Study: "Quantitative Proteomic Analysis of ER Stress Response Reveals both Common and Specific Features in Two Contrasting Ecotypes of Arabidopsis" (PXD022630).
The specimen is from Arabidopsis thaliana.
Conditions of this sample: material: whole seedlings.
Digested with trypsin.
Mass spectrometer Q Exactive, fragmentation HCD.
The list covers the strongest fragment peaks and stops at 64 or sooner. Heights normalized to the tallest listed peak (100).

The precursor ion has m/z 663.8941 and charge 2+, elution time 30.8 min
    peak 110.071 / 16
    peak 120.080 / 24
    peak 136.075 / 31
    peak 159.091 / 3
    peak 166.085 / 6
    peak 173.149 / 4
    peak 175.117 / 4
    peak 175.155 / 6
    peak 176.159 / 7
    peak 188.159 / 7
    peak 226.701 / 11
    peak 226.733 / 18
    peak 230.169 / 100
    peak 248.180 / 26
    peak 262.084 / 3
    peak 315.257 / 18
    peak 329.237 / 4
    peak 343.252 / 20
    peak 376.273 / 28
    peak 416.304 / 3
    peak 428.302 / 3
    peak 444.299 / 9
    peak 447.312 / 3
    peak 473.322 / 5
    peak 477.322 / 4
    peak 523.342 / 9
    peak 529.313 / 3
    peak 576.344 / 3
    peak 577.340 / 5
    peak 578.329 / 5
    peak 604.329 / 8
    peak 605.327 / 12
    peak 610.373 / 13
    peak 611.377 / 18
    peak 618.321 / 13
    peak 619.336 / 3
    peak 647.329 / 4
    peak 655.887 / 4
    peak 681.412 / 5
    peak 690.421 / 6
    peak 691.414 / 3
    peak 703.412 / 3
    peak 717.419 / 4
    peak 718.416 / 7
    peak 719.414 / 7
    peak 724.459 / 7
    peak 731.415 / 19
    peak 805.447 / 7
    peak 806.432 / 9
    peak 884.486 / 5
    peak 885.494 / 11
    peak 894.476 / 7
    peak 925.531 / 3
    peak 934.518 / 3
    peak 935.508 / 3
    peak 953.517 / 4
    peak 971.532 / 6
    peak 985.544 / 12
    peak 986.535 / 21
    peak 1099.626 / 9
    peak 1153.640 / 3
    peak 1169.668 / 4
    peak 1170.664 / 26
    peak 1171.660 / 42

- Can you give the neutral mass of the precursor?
  First m/z − 1.00728, then × 2: 1325.774 Da.

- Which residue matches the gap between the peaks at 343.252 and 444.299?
  The residue matching the gap of 101.047 is threonine (T), residue mass 101.048.

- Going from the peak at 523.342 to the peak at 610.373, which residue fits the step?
  The separation is 87.031, consistent with serine (S) at residue mass 87.032.

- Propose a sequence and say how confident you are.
  1. [+229.1629]-LTC[+57.0215]ISFK[+229.1629] (85%)
2. [+229.1629]-ITC[+57.0215]LSFK[+229.1629] (10%)
Mass alone cannot separate the I and L versions.

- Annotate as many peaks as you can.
  120.080 imm(F); 230.169 intact tag; 315.257 a1; 343.252 b1; 376.273 y1; 416.304 a2; 444.299 b2; 523.342 y2; 604.329 b3; 610.373 y3; 717.419 b4

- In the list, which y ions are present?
  y1, y2 and y3.

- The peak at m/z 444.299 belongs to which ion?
  The ion at m/z 444.299 is b2, corresponding to the first 2 residues (LT), charge 1+.

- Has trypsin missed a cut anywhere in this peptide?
  No.